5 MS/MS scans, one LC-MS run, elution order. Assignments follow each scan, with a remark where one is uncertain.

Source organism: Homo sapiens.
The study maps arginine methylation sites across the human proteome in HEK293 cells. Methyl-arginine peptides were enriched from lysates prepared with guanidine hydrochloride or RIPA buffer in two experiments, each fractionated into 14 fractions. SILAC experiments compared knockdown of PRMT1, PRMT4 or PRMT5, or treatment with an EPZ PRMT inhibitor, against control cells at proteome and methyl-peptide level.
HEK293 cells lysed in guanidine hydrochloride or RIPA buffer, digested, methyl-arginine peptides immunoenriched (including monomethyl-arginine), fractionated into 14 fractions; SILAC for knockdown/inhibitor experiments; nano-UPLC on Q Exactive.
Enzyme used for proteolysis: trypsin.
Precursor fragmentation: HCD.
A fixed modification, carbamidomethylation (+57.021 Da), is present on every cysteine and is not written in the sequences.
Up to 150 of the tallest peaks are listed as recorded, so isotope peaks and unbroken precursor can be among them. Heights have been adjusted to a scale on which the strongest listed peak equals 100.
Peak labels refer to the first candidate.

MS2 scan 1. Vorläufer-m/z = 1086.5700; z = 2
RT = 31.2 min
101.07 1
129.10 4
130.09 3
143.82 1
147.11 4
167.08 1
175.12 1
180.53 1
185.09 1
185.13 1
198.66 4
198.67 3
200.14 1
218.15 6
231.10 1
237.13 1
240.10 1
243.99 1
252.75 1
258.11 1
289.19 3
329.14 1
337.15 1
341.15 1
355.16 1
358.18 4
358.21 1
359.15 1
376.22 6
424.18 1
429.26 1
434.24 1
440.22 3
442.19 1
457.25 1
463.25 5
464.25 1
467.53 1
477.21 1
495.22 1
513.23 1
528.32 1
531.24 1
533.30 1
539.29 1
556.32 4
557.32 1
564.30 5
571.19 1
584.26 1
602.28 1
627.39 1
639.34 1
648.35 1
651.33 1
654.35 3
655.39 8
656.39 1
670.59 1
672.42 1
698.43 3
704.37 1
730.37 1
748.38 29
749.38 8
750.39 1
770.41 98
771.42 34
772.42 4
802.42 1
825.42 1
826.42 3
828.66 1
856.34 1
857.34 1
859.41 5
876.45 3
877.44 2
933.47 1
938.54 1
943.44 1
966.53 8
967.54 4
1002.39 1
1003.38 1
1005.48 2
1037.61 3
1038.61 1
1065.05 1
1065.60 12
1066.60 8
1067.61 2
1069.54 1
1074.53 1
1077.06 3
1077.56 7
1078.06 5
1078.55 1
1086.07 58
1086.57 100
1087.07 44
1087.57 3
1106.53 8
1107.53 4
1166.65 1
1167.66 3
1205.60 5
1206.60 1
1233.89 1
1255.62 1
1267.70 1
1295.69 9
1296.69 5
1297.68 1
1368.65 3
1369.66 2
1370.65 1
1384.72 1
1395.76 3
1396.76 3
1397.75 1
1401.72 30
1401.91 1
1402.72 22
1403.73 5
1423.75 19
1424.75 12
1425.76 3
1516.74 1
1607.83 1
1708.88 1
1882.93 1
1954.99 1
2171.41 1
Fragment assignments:
mz,ion
101.07,imm. Q
129.10,y1-H2O
130.09,y1-NH3
147.11,y1
167.08,internal PS-H2O
185.09,internal PS
200.14,y2-H2O
218.15,y2
231.10,internal TE
240.10,internal EQ-H2O
258.11,internal EQ
289.19,y3
337.15,internal EQP-H2O
341.15,b3-NH3
355.16,internal EQP
358.18,b3
358.21,y4-H2O
359.15,internal TEQ
376.22,y4
429.26,a4
440.22,b4-NH3
442.19,internal EQPS
457.25,b4
463.25,y5
464.25,y5 M+1
528.32,a5
531.24,internal PSTSSA
533.30,b10^2
539.29,b5-NH3
556.32,b5
557.32,b5 M+1
564.30,y6
627.39,a6
639.34,b12-H2O^2
648.35,b12^2
651.33,y7
654.35,internal PVVTEQ
655.39,b6
656.39,b6 M+1
730.37,y8-H2O
748.38,y8
749.38,y8 M+1
750.39,y8 M+2
770.41,b7
771.42,b7 M+1
772.42,b7 M+2
859.41,y9-NH3
876.45,y9
877.44,y9 M+1
933.47,b18-NH3^2
938.54,a9
966.53,b9
967.54,b9 M+1
1005.48,y10
1037.61,a10
1038.61,a10 M+1
1065.60,b10
1066.60,b10 M+1
1067.61,b10 M+2
1077.06,precursor-H2O^2
1077.56,precursor-NH3^2
1078.06,precursor-NH3^2 M+1
1086.07,precursor^2
1086.57,precursor^2 M+1
1087.07,precursor^2 M+2
1087.57,precursor^2 M+3
1106.53,y11
1107.53,y11 M+1
1166.65,b11
1167.66,b11 M+1
1205.60,y12
1206.60,y12 M+1
1267.70,a12
1295.69,b12
1296.69,b12 M+1
1395.76,a13
1396.76,a13 M+1
1397.75,a13 M+2
1401.72,y14
1402.72,y14 M+1
1403.73,y14 M+2
1423.75,b13
1424.75,b13 M+1
1425.76,b13 M+2
1516.74,y15
1607.83,b15
1708.88,b16
Top hit: SNRVVVDPVVTEQPSTSSAAK with an M+1 precursor
How sure: fairly high, 90%
Modified residues: none | Molecular formula: C91H155N27O34 | Calculated monoisotopic mass: 2170.1230 Da | Cleavages seen: 17 of 20 | Species: Homo sapiens

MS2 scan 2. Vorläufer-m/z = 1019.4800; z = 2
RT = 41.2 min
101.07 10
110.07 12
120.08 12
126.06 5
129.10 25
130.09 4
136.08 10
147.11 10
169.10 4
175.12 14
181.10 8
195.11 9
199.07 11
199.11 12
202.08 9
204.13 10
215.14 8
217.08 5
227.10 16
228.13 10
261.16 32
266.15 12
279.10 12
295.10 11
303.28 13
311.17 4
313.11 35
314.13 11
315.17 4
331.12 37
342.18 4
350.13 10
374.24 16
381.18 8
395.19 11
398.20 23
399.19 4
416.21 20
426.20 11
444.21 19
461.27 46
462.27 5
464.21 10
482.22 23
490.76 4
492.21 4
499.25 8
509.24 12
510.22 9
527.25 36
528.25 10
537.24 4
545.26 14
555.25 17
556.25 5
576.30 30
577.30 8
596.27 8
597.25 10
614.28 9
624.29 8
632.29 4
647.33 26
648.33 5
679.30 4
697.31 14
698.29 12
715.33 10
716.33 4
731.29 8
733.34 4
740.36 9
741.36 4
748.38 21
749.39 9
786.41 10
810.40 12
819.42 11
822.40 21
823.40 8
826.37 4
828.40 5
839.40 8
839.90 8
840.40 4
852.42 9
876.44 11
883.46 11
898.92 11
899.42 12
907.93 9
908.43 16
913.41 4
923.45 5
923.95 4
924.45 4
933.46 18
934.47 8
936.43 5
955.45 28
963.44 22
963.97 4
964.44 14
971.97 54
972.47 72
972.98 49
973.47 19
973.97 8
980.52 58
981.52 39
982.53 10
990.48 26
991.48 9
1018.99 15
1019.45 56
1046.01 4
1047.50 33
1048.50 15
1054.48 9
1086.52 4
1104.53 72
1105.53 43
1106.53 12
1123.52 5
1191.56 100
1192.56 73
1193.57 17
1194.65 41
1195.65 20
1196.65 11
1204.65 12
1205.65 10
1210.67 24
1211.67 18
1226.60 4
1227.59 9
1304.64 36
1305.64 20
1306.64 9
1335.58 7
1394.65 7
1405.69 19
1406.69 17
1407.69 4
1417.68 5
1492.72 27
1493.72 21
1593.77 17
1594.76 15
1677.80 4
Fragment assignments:
mz,ion
129.10,y1-H2O
130.09,y1-NH3
147.11,y1
199.07,b2-H2O
202.08,internal SN
204.13,y2
215.14,internal LT
217.08,b2
228.13,internal NL
261.16,y3
313.11,b3-H2O
315.17,internal SNL
331.12,b3
374.24,y4
416.21,a4
426.20,b4-H2O
444.21,b4
461.27,y5
462.27,y5 M+1
527.25,b5-H2O
528.25,b5-H2O M+1
545.26,b5
576.30,y6
577.30,y6 M+1
614.28,b6-H2O
632.29,b6
647.33,y7
648.33,y7 M+1
715.33,b7-H2O
716.33,b7-H2O M+1
733.34,b7
748.38,y8
749.39,y8 M+1
819.42,y9
876.44,y10
990.48,b10
991.48,b10 M+1
1018.99,precursor^2
1047.50,b11
1048.50,b11 M+1
1104.53,b12
1105.53,b12 M+1
1106.53,b12 M+2
1191.56,y15
1192.56,y15 M+1
1304.64,y16
1305.64,y16 M+1
1306.64,y16 M+2
1405.69,y17
1406.69,y17 M+1
1407.69,y17 M+2
1492.72,y18
1493.72,y18 M+1
1593.77,y19
1594.76,y19 M+1
Top hit: ESNLTSTLSGGGGGATADSLGGK with an M+1 precursor
How sure: fairly high, 90%
Modified residues: none | Molecular formula: C81H137N25O36 | Calculated monoisotopic mass: 2035.9658 Da | Cleavages seen: 20 of 22 | Species: Homo sapiens

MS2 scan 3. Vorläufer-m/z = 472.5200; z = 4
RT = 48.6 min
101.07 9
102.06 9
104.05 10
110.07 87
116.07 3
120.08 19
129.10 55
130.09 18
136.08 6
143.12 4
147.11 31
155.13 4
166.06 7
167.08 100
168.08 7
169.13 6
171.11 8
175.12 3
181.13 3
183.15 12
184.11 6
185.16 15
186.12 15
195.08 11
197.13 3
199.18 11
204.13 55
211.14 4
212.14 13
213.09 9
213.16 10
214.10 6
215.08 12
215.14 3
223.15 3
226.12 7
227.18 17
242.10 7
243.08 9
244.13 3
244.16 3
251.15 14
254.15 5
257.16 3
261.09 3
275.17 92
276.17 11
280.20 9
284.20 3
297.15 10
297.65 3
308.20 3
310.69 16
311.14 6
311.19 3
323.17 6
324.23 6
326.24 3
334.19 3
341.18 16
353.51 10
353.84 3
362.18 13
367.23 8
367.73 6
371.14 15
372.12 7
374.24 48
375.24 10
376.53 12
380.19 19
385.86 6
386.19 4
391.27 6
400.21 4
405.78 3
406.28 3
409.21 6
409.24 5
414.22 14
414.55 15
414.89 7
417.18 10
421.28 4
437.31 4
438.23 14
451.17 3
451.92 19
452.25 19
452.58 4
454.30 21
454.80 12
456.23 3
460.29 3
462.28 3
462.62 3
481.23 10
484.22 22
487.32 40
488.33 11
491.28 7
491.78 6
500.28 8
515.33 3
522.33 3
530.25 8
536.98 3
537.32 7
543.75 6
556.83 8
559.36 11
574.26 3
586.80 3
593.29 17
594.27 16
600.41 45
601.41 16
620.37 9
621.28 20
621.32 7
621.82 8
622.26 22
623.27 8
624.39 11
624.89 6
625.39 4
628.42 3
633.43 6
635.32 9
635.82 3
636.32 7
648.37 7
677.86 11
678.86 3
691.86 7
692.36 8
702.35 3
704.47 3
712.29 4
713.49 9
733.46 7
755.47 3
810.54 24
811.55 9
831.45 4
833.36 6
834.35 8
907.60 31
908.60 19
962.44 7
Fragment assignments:
mz,ion
101.07,a1
102.06,imm. E
104.05,imm. M
110.07,imm. H
129.10,y1-H2O
130.09,y1-NH3
143.12,internal VA-CO
147.11,y1
171.11,internal VA
183.15,internal PI-CO
185.16,internal LV-CO
186.12,y2-H2O
199.18,internal IL-CO
204.13,y2
211.14,internal PI
213.09,internal PD
213.16,internal LV
223.15,internal LH-CO
227.18,internal IL
242.10,b2-H2O
243.08,b2-NH3
244.13,internal DK
244.16,y5^2
251.15,internal LH
257.16,y3-H2O
261.09,internal ME
275.17,y3
276.17,y3 M+1
284.20,internal LVA
308.20,internal PPI
311.14,b5-H2O^2
324.23,internal PIL
326.24,internal LLV
341.18,internal PDK
362.18,internal ELH-H2O
371.14,b3-H2O
372.12,b3-NH3
374.24,y4
375.24,y4 M+1
380.19,internal ELH
405.78,y8^2
406.28,y8^2 M+1
417.18,b7-H2O^2
421.28,internal PPIL
437.31,internal PILL
438.23,internal PDKP
454.30,y9^2
454.80,y9^2 M+1
462.28,y13^3
462.62,y13^3 M+1
481.23,b8-H2O^2
484.22,b4-H2O
487.32,y5
488.33,y5 M+1
530.25,b9-NH3^2
600.41,y6
601.41,y6 M+1
621.28,b5-H2O
622.26,b5-NH3
623.27,b5-NH3 M+1
624.39,y12^2
624.89,y12^2 M+1
625.39,y12^2 M+2
633.43,internal PPILLV
635.32,b11-NH3^2
635.82,b11-NH3^2 M+1
648.37,internal PDKPPI
691.86,b12-NH3^2
692.36,b12-NH3^2 M+1
713.49,y7
810.54,y8
811.55,y8 M+1
833.36,b7-H2O
834.35,b7-NH3
907.60,y9
908.60,y9 M+1
962.44,b8-NH3
Top hit: QMELHPDKPPILLVAGK with an M+1 precursor
How sure: fairly high, 90%
Modified residues: none | Molecular formula: C86H144N22O23S | Calculated monoisotopic mass: 1885.0495 Da | Cleavages seen: 11 of 16 | Species: Homo sapiens

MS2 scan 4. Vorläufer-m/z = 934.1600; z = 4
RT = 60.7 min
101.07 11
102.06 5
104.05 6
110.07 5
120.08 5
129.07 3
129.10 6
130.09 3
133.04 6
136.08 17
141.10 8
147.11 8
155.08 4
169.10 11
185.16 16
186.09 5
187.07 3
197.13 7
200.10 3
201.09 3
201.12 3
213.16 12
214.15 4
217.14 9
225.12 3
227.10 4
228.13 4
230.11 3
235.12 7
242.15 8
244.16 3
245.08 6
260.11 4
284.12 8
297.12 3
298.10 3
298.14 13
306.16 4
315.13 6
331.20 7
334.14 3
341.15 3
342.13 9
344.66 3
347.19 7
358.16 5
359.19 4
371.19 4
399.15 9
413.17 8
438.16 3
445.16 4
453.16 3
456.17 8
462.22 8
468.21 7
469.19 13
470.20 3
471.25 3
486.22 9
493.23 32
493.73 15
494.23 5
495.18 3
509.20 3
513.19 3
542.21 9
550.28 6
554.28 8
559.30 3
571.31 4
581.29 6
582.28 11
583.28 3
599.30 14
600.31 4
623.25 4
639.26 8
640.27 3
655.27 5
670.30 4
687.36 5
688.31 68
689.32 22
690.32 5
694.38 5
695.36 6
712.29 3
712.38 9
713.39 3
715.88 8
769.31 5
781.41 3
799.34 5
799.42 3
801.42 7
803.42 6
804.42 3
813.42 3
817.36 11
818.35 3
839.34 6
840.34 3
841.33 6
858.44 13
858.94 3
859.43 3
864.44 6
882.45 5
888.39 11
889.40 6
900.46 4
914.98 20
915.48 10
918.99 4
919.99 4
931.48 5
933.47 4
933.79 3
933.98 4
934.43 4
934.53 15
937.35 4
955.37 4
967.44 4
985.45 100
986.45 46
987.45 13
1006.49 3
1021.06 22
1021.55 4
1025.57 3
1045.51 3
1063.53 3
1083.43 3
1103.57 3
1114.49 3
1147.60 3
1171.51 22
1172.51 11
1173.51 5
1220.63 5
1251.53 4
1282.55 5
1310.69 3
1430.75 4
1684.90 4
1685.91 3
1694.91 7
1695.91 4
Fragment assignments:
mz,ion
101.07,a1
102.06,imm. E
129.07,internal GA
129.10,y1-H2O
130.09,y1-NH3
133.04,imm. C(cam)
136.08,imm. Y
141.10,internal PA-CO
147.11,y1
155.08,internal GP
169.10,internal PA
186.09,internal QG
187.07,internal GE
200.10,internal AQ
201.09,internal AE
201.12,internal LS
214.15,a2
225.12,b2-NH3
227.10,internal EP
242.15,b2
245.08,internal ED
260.11,internal CV
284.12,internal PGE
297.12,internal QGE-H2O
298.14,internal EPA
315.13,internal QGE
341.15,internal GPGE
342.13,internal PED
344.66,y6^2
347.19,y3
358.16,internal LED
371.19,b3
399.15,internal PGED
413.17,internal PEDA
445.16,internal EDAE
456.17,internal PGEDG
462.22,y4
468.21,b4-H2O
469.19,b4-NH3
470.20,b4-NH3 M+1
471.25,internal LEDI
486.22,b4
493.23,y9^2
493.73,y9^2 M+1
494.23,y9^2 M+2
542.21,internal PEDAE
571.31,a5
581.29,b5-H2O
582.28,b5-NH3
583.28,b5-NH3 M+1
599.30,b5
600.31,b5 M+1
639.26,internal PAEPED
640.27,internal PAEPED M+1
670.30,y6-H2O
688.31,y6
689.32,y6 M+1
690.32,y6 M+2
694.38,b6-H2O
695.36,b6-NH3
712.38,b6
713.39,b6 M+1
781.41,b7-H2O
799.34,y7-H2O
799.42,b7
817.36,y7
882.45,b8-H2O
888.39,y8
889.40,y8 M+1
900.46,b8
967.44,y9-H2O
985.45,y9
986.45,y9 M+1
987.45,y9 M+2
1045.51,b9-H2O
1063.53,b9
1114.49,y10
1171.51,y11
1172.51,y11 M+1
1173.51,y11 M+2
1282.55,y12-NH3
Top hit: QLEDILSTYCVDNNQGGPGEDGAQGEPAEPEDAEK with an M+1 precursor
How sure: fairly high, 85%
Modified residues: only the fixed ones | Molecular formula: C153H234N42O65S | Calculated monoisotopic mass: 3731.6017 Da | Cleavages seen: 17 of 34 | Species: Homo sapiens

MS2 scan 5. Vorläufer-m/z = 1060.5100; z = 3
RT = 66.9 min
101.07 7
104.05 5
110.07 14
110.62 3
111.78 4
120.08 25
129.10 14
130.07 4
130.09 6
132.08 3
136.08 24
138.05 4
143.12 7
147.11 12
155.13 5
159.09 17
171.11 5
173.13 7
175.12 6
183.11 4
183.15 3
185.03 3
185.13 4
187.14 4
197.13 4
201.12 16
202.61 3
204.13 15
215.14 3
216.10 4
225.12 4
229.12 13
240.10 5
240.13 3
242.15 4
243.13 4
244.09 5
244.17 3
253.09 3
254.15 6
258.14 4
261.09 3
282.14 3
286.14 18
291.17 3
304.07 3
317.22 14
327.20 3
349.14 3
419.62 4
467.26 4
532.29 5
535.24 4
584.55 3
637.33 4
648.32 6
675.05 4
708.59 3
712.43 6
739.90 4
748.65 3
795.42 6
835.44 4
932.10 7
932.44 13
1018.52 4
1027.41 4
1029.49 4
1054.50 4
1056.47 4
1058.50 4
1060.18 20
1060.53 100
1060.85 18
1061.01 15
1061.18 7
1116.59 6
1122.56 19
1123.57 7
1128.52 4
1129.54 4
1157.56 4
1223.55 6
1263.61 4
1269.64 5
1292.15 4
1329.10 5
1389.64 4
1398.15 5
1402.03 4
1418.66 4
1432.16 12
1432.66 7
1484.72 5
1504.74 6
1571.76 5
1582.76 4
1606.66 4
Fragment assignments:
mz,ion
101.07,imm. Q
110.07,imm. H
120.08,imm. F
129.10,y1-H2O
130.09,y1-NH3
136.08,imm. Y
143.12,a2
147.11,y1
159.09,imm. W
171.11,b2
173.13,internal VT-CO
183.11,internal VT-H2O
187.14,internal TL-CO
197.13,internal TL-H2O
201.12,internal VT
204.13,y2
215.14,internal TL
216.10,internal SQ
229.12,internal DL
244.09,internal DQ
244.17,a3
253.09,internal HD
254.15,b3-H2O
286.14,internal DIG
317.22,y3
637.33,b6
1029.49,b19^2
1054.50,precursor-H2O^3
1122.56,y9
1123.57,y9 M+1
1263.61,y22-NH3^2
1269.64,y10
1389.64,y24-NH3^2
1398.15,y24^2
1432.16,b25^2
1432.66,b25^2 M+1
1484.72,y12
1571.76,y13
Top hit: AVTLHDQGTAQ[Deamidated]WADLSSQFYLREEDIGK
How sure: low, 50%
Alternative assignments: AVTLHDQ[Deamidated]GTAQWADLSSQFYLREEDIGK [very low, 35%]; AVTLHDQGTAQWADLSSQ[Deamidated]FYLREEDIGK [very low, 5%]
The site of the modification is ambiguous.
Species: Homo sapiens